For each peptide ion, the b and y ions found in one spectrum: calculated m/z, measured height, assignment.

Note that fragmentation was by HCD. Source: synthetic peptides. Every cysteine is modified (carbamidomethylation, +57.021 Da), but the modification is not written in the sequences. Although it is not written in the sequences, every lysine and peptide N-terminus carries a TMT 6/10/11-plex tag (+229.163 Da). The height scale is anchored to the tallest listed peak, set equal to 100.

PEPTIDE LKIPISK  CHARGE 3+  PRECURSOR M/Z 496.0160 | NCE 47
343.254	63	b1
350.760	100	b2++
376.276	30	y1
407.302	37	b3++
455.828	3	b4++
463.308	77	y2
512.370	4	b5++
572.397	6	y6++
576.392	18	y3
673.445	88	y4
700.512	19	b2
786.529	8	y5
813.596	4	b3

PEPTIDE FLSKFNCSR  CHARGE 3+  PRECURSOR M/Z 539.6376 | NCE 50
175.119	100	y1
262.151	27	y2
377.239	100	b1
422.182	14	y3
467.810	43	b4++
490.323	48	b2
536.225	20	y4
541.344	7	b5++
577.355	35	b3
598.366	7	b6++
683.293	23	y5

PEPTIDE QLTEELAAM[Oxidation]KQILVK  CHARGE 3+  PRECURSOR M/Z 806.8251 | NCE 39
358.229	75	b1
376.276	100	y1
471.313	42	b2
475.344	42	y2
572.361	17	b3
588.428	50	y3
593.918	25	y6++
701.403	17	b4
701.512	25	y4
702.954	8	y8++
738.473	8	y9++
829.571	25	y5
830.446	33	b5
859.482	17	b11++
943.530	25	b6
972.566	8	b13++
1014.567	25	b7
1031.123	8	y14++
1085.604	17	b8